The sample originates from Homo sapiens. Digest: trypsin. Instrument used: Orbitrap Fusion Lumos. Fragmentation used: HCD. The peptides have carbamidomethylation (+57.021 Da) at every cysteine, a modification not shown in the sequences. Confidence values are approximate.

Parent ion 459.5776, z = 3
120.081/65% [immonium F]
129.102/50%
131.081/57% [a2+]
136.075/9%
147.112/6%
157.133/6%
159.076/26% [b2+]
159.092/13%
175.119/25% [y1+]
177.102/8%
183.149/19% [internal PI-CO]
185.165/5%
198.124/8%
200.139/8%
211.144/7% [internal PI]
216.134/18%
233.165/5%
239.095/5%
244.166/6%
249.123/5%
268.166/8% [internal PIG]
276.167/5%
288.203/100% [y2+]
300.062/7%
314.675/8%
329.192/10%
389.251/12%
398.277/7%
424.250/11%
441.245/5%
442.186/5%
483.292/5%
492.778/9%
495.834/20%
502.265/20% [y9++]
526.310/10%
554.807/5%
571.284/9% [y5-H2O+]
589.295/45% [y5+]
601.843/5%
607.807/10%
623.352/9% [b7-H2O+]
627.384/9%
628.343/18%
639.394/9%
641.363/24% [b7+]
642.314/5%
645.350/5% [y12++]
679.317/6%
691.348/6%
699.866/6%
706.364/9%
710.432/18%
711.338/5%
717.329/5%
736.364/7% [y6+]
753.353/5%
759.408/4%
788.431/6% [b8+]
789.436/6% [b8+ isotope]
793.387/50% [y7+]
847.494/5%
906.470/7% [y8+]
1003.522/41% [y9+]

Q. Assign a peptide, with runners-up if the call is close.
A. SASKPIGFEGDLR, probability 99%
Likely interfering peptide: KSGVSDHWALDDHHALHLTR (5+, m/z 459.83): 216.134: b2+, 276.167: y2+, 389.251: y3+, 526.310: y4+, 639.394: y5+, 710.432: y6+, 711.338: b7+, 847.494: y7+